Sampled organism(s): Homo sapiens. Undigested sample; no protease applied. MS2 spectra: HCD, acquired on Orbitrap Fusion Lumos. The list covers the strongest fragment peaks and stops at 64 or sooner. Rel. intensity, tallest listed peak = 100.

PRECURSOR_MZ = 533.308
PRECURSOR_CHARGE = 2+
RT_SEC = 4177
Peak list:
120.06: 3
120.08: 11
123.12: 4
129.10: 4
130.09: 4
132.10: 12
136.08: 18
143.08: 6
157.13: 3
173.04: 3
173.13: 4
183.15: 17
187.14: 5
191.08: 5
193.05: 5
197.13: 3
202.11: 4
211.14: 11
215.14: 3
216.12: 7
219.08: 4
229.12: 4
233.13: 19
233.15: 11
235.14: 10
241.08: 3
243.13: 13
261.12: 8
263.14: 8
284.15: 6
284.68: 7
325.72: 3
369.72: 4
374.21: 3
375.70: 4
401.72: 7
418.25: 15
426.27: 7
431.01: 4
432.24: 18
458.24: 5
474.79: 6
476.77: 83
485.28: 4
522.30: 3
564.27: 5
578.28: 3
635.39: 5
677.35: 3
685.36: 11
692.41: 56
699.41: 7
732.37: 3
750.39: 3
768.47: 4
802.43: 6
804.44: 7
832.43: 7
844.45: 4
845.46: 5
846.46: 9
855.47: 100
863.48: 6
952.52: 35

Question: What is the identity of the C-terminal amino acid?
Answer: That is alanine (A).

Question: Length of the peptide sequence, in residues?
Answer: Its length is 9 residues.

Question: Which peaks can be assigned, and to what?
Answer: y4 = 522.30, y5 = 635.39, y6 = 692.41, y7 = 855.47, y8 = 952.52, y8^2 = 476.77, b2 = 211.14, b3 = 374.21, b7 = 863.48, b7^2 = 432.24, b7-NH3 = 846.46, a2 = 183.15, int(PY-CO) = 233.13, int(PY) = 261.12, int(PYGLRY) = 750.39, imm Y = 136.08

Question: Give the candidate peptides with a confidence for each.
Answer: {"LPYGLRYIA": "secure, 99%"}